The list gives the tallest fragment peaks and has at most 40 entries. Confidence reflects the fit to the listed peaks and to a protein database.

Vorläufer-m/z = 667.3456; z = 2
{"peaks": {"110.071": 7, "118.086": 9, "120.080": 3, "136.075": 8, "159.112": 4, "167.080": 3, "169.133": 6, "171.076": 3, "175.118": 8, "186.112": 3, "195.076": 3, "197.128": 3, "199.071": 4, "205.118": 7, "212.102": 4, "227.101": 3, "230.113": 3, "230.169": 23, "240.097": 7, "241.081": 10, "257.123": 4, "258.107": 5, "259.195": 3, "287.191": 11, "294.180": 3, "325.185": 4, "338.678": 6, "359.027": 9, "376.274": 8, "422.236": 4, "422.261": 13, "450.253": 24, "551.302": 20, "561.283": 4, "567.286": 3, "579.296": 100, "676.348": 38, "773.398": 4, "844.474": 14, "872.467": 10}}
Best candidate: (tmt)-GYEPPVQESV (near certain)
Chemical formula: C57[13C]4H93N12[15N]O20
Precursor mass error: +0.2 ppm
Share of listed intensity explained: 80%
Cleavages seen: 8 of 9
From protein: Small ribosomal subunit protein eS1 (RPS3A, P61247)
Taxon: Homo sapiens
Specificity: one end was not made by the enzyme
Stretches of unproven order: Q7-E8
Fragment assignments:
mz,ion
118.086,y1
136.075,imm Y
169.133,PV-CO internal
197.128,PV internal
205.118,y2
227.101,EP internal
230.113,QE-CO internal
230.169,cleaved tag
240.097,QE-H2O internal
258.107,QE internal
259.195,a1
287.191,b1
294.180,PPV internal
325.185,PVQ internal
422.236,PPVQ internal
422.261,a2
450.253,b2
551.302,a3
561.283,y5
579.296,b3
676.348,b4
773.398,b5
844.474,a6
872.467,b6

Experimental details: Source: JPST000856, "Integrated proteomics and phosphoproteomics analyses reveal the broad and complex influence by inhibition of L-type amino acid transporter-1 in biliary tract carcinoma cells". Material from Homo sapiens was analysed. Conditions of this sample: strain: KKU-100; material: biliary tract cancer cells; extract: whole proteome. Protease: trypsin. Acquisition was done on Q Exactive.